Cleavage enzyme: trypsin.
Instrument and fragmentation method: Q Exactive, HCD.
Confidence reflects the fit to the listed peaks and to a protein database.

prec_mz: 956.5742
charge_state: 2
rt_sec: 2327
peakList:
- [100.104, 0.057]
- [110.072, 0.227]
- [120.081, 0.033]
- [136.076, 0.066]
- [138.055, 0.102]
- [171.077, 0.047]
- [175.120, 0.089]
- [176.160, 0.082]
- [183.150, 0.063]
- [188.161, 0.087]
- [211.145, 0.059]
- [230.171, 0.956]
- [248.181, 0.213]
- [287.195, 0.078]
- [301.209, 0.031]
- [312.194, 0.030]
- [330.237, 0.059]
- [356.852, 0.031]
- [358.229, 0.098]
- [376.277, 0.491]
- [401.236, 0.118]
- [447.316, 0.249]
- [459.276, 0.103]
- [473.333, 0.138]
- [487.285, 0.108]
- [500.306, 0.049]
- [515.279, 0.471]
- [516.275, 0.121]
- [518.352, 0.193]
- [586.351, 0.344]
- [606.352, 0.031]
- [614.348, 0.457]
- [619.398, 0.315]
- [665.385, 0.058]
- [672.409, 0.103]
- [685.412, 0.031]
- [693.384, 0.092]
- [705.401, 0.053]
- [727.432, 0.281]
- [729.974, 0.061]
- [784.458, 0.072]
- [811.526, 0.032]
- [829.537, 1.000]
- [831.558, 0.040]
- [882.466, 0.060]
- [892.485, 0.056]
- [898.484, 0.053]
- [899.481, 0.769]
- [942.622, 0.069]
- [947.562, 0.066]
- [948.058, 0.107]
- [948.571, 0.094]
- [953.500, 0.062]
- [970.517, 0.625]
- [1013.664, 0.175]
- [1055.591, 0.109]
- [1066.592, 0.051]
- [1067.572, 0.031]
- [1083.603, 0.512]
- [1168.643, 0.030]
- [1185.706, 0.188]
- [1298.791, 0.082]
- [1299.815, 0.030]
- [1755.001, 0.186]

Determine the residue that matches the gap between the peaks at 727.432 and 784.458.
The gap amounts to 57.026; the matching residue is glycine (G) at residue mass 57.021.

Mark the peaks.
ion	m/z
y1	376.277
y2	447.316
y3	518.352
y4	619.398
y6	829.537
y7	942.622
y8	1013.664
y10	1185.706
y11	1298.791
b1	287.195
b2	401.236
b3	515.279
b4	614.348
b5	727.432
b6	784.458
b7	899.481
b8	970.517
b9	1083.603
y6-18	811.526
b8-17	953.500
a3	487.285
a4	586.351
precursor-18(2+)	947.562
precursor-17(2+)	948.058
internal IP-28	183.150
internal IP	211.145
internal PIT	312.194
whole tag	230.171

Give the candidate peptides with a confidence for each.
1. [TMT6plex]-GNNVLGDAIPITAAK[TMT6plex] [0.99]

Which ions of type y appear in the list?
y1, y2, y3, y4, y6, y7, y8, y10 and y11.